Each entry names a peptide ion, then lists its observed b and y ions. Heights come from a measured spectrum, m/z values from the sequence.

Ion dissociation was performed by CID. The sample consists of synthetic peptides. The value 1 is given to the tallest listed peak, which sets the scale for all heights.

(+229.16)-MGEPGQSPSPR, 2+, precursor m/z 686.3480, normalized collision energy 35
272.172:0.02 y2,
359.204:0.01 y3,
361.211:0.11 b1,
418.232:0.10 b2,
456.257:0.09 y4,
543.289:0.06 y5,
547.275:0.77 b3,
644.328:0.04 b4,
671.347:0.22 y6,
701.349:0.04 b5,
728.369:0.03 y7,
825.421:1.00 y8,
829.408:0.14 b6,
916.440:0.21 b7,
954.464:0.03 y9,
1011.485:0.28 y10,
1013.492:0.01 b8,
1100.524:0.11 b9,
1197.577:0.04 b10

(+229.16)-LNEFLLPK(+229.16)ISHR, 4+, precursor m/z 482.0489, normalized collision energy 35
156.593:0.01 y2 2+,
175.119:0.14 y1,
256.651:0.02 y4 2+,
312.178:0.03 y2,
322.873:0.70 y6 3+,
343.254:0.01 b1,
360.568:0.28 y7 3+,
398.262:0.12 y8 3+,
399.210:0.09 y3,
435.280:0.10 y5 2+,
447.285:0.12 y9 3+,
457.297:0.05 b2,
512.294:0.07 y4,
540.348:0.97 y7 2+,
584.359:0.02 b11 3+,
586.340:0.45 b3,
596.890:1.00 y8 2+,
670.424:0.08 y9 2+,
707.447:0.01 b8 2+,
733.408:0.48 b4,
734.945:0.03 y10 2+,
763.989:0.06 b9 2+,
791.967:0.13 y11 2+,
846.492:0.82 b5,
959.576:0.09 b6

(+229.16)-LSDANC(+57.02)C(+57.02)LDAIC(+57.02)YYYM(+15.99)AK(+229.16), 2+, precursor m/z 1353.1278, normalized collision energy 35
430.286:0.02 b2,
447.313:0.06 y2,
545.313:0.34 b3,
594.348:0.03 y3,
616.350:0.05 b4,
730.393:0.09 b5,
757.412:0.06 y4,
890.424:0.06 b6,
920.475:0.07 y5,
1050.455:0.09 b7,
1083.538:0.06 y6,
1163.539:0.15 b8,
1182.004:0.05 y17 2+,
1243.569:0.29 y7,
1278.566:1.00 b9,
1427.690:0.33 y9,
1462.687:0.32 b11,
1542.717:0.08 y10,
1622.717:0.07 b12,
1655.801:0.03 y11,
1785.781:0.08 b13,
1815.832:0.04 y12,
1948.844:0.10 b14,
1975.862:0.02 y13

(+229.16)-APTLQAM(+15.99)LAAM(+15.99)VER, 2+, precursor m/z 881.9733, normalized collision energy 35
301.207:1.00 b1,
731.873:0.50 y13 2+,
805.424:0.50 y7,
1462.739:1.00 y13

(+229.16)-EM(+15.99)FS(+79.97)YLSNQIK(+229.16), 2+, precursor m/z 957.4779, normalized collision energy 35
359.213:0.22 b1,
376.276:1.00 y1,
489.360:0.32 y2,
506.248:0.17 b2,
547.824:0.01 y7 2+,
617.418:0.24 y3,
631.323:0.04 y8 2+,
653.317:0.26 b3,
704.857:0.08 y9 2+,
731.461:0.43 y4,
778.375:0.06 y10 2+,
818.493:0.74 y5,
820.315:0.11 b4,
931.577:0.58 y6,
983.378:0.02 b5,
1094.641:0.94 y7,
1096.462:0.38 b6,
1183.494:0.05 b7,
1261.639:0.16 y8,
1297.537:0.12 b8,
1408.708:0.07 y9,
1425.596:0.10 b9,
1538.680:0.29 b10,
1555.743:0.06 y10

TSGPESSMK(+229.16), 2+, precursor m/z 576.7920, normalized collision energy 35
189.087:0.03 b2,
246.108:0.02 b3,
341.194:0.02 y4 2+,
343.161:0.01 b4,
376.276:0.43 y1,
405.715:0.02 y5 2+,
454.241:0.52 y6 2+,
472.204:0.14 b5,
482.752:1.00 y7 2+,
507.316:0.42 y2,
526.268:0.08 y8 2+,
559.236:0.36 b6,
594.348:0.48 y3,
646.268:0.05 b7,
681.380:0.24 y4,
777.308:0.07 b8,
810.423:0.03 y5,
907.476:0.03 y6,
964.497:0.06 y7

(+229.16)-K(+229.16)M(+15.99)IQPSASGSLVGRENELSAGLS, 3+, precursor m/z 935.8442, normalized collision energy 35
488.307:0.31 b4 2+,
580.349:0.06 b6 2+,
587.428:0.06 b1,
615.868:0.12 b7 2+,
659.384:0.12 b8 2+,
687.894:0.06 b9 2+,
731.410:0.19 b10 2+,
787.952:0.25 b11 2+,
788.402:0.19 y16 2+,
837.487:0.25 b12 2+,
865.997:0.06 b13 2+,
915.963:0.12 y19 2+,
975.606:0.19 b4,
1008.569:0.12 b15 2+,
1065.591:0.12 b16 2+,
1130.112:0.44 b17 2+,
1132.559:0.31 y11,
1186.654:0.87 b18 2+,
1230.728:0.44 b7,
1231.628:0.37 y12,
1265.689:0.25 b20 2+,
1294.199:1.00 b21 2+,
1830.919:0.06 y19

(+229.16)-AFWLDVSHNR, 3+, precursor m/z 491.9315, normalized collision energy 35
175.119:0.04 y1,
213.614:0.09 y3 2+,
257.130:0.18 y4 2+,
289.162:0.15 y2,
301.207:0.04 b1,
306.664:0.32 y5 2+,
364.178:0.21 y6 2+,
420.720:0.15 y7 2+,
426.221:0.38 y3,
448.276:0.22 b2,
513.253:1.00 y4,
513.759:0.15 y8 2+,
587.294:0.02 y9 2+,
593.316:0.05 b8 2+,
612.321:0.34 y5,
634.355:0.75 b3,
650.338:0.06 b9 2+,
727.348:0.65 y6,
747.439:0.23 b4,
840.432:0.05 y7,
862.466:0.69 b5,
961.534:0.06 b6,
1048.567:0.05 b7

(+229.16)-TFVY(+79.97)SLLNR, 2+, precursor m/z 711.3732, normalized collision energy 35
289.162:0.26 y2,
301.685:0.01 y5 2+,
331.218:0.37 b1,
402.246:0.19 y3,
478.286:0.33 b2,
515.330:0.06 y4,
546.268:0.03 y8 2+,
577.355:0.34 b3,
602.362:0.17 y5,
820.384:0.20 b4,
845.392:0.39 y6,
907.416:0.20 b5,
944.460:0.58 y7,
1020.500:0.49 b6,
1091.529:1.00 y8,
1133.584:0.69 b7,
1247.627:0.57 b8

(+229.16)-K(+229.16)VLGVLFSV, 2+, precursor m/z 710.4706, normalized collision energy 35
352.187:0.02 y3,
428.805:0.13 b4 2+,
465.271:0.03 y4,
478.339:0.36 b5 2+,
534.881:0.71 b6 2+,
564.339:0.02 y5,
587.428:0.15 b1,
608.415:1.00 b7 2+,
621.361:0.02 y6,
651.931:0.57 b8 2+,
686.497:0.52 b2,
799.581:0.05 b3,
833.513:0.01 y8,
856.602:0.02 b4,
955.670:0.12 b5,
1068.755:0.09 b6,
1215.823:0.02 b7

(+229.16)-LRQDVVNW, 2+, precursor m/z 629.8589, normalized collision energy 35
205.097:0.01 y1,
319.140:0.03 y2,
343.254:0.02 b1,
371.724:0.15 b4 2+,
421.258:0.05 b5 2+,
470.793:0.48 b6 2+,
499.355:0.02 b2,
527.814:1.00 b7 2+,
742.441:0.04 b4,
841.509:0.02 b5,
916.464:0.02 y7,
940.578:0.10 b6,
1054.621:0.04 b7

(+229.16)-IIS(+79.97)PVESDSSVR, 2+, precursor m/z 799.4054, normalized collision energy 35
343.254:0.14 b1,
361.219:0.02 y3,
448.251:0.34 y4,
456.338:0.10 b2,
488.241:0.01 y9 2+,
563.278:0.02 y5,
623.337:0.03 b3,
628.282:0.05 y11 2+,
650.310:0.18 y6,
720.389:0.11 b4,
779.353:0.10 y7,
819.458:0.06 b5,
878.421:0.01 y8,
948.500:0.09 b6,
975.474:1.00 y9,
1035.532:0.01 b7,
1142.473:0.07 y10,
1150.559:0.16 b8,
1237.591:0.02 b9,
1255.557:0.07 y11,
1423.692:0.06 b11

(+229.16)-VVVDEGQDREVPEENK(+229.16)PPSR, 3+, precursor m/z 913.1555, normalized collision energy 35
329.239:0.18 b1,
359.204:0.02 y3,
407.261:0.02 y5 2+,
428.307:0.14 b2,
456.257:0.14 y4,
464.282:0.03 y6 2+,
527.375:0.11 b3,
528.804:0.06 y7 2+,
593.325:0.01 y8 2+,
614.330:0.08 b9 2+,
641.851:0.14 y9 2+,
642.402:0.76 b4,
678.852:0.16 b10 2+,
691.385:0.08 y10 2+,
728.386:0.18 b11 2+,
755.907:0.08 y11 2+,
771.445:0.20 b5,
776.912:0.03 b12 2+,
813.514:0.10 y5,
828.466:0.05 b6,
833.957:0.55 y12 2+,
841.433:0.20 b13 2+,
891.471:0.54 y13 2+,
927.557:0.15 y6,
955.500:0.02 y14 2+,
956.525:0.04 b7,
962.976:0.04 b15 2+,
984.011:0.26 y15 2+,
1048.532:1.00 y16 2+,
1056.600:0.12 y7,
1071.552:0.25 b8,
1106.046:0.11 y17 2+,
1141.605:0.14 b16 2+,
1155.580:0.15 y18 2+,
1185.642:0.02 y8,
1190.131:0.01 b17 2+,
1205.114:0.23 y19 2+,
1227.653:0.01 b9,
1238.658:0.01 b18 2+,
1282.174:0.15 b19 2+,
1282.695:0.30 y9,
1356.696:0.04 b10,
1381.764:0.07 y10,
1455.764:0.04 b11,
1510.806:0.03 y11,
1666.907:0.04 y12,
1681.859:0.01 b13,
1810.902:0.01 b14